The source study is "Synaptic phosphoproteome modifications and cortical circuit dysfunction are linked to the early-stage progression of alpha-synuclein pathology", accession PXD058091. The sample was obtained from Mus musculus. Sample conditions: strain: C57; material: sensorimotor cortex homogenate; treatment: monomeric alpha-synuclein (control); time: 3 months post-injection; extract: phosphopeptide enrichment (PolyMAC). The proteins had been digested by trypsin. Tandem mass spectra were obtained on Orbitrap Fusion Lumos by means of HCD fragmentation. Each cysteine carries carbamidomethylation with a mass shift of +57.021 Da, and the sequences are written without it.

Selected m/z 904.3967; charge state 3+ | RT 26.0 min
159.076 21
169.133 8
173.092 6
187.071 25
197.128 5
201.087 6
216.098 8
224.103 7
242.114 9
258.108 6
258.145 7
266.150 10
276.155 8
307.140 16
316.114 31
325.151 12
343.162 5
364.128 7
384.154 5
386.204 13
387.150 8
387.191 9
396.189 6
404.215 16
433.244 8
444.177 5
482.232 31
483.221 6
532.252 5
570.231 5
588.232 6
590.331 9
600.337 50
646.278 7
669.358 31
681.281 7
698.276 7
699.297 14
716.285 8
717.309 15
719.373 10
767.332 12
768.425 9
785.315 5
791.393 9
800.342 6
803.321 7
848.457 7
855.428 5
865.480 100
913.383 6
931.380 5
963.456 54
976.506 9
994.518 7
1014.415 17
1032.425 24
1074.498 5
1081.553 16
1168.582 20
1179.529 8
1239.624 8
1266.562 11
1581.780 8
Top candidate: DAEAGGSQSQTPGSTASSEPVS[Phospho]PVQEK, secure, 99%
Formula: C106H172N31O50P
Calculated monoisotopic mass: 2710.1607 Da
Precursor mass error: +2.8 ppm
Explained intensity: 80%
Backbone bonds with an ion: 16 of 26
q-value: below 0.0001
Protein's organism: Mus musculus
Residues the ladder does not order: D1-A2, G6-S7, P12-A16, S18-E19, P20-V21, P23-V24, E26-K27
Peak labels: {"a2": 159.076, "internal-PV-28": 169.133, "internal-TA": 173.092, "b2": 187.071, "internal-PV": 197.128, "internal-AE": 201.087, "internal-SQ": 216.098, "internal-PGS-18": 224.103, "internal-PGS": 242.114, "internal-QE": 258.108, "y2-18": 258.145, "y2": 276.155, "b3": 316.114, "internal-TPGS": 343.162, "internal-PVS[Phospho]": 364.128, "y3-18": 386.204, "b4": 387.150, "y3-17": 387.191, "y3": 404.215, "y8-98^2": 433.244, "b5": 444.177, "y8^2": 482.232, "b7": 588.232, "y5": 600.337, "y6-98": 669.358, "b8-18": 698.276, "b8": 716.285, "y6": 767.332, "y7-98": 768.425, "b9-18": 785.315, "y16-98^2": 791.393, "b9": 803.321, "y8-98": 865.480, "b10": 931.380, "y8": 963.456, "y9-98": 994.518, "b11-18": 1014.415, "b11": 1032.425, "y10-98": 1081.553, "y11-98": 1168.582, "y10": 1179.529, "y12-98": 1239.624, "y11": 1266.562, "y16-98": 1581.780}